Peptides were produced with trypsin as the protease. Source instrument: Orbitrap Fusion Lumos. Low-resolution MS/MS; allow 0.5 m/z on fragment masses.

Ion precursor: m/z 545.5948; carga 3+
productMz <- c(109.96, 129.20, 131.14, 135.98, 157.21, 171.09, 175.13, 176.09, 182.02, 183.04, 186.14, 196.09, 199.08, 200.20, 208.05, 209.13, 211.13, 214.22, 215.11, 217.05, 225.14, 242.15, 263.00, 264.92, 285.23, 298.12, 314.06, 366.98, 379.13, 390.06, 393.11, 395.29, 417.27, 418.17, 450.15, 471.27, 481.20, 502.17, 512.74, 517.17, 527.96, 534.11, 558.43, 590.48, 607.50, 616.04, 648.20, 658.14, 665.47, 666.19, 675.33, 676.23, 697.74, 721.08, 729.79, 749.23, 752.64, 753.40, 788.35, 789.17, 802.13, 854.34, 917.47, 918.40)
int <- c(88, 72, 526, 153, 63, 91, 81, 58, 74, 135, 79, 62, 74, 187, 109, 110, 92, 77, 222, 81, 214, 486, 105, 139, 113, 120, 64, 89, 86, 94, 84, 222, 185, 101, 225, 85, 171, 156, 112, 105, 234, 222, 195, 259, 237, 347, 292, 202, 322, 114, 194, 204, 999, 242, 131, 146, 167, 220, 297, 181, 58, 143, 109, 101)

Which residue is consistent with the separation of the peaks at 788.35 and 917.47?
A difference of 129.12 is observed; it matches glutamate (E), residue mass 129.04.

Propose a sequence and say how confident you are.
{"LQVDM(ox)DELEEKNR": "99%"}

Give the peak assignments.
157.21: y1-H2O
175.13: y1
209.13: y3++
214.22: a2
225.14: b2-NH3
242.15: b2
417.27: y3
590.48: y9++
675.33: y5
697.74: y11++
788.35: y6
789.17: y6 13C
917.47: y7

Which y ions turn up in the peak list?
y1, y3, y5, y6, y7, y9 and y11.

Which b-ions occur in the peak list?
b2.

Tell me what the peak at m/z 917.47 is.
Ion: y7. m/z: 917.47. Corresponds to the last 7 residues (ELEEKNR), charge 1+.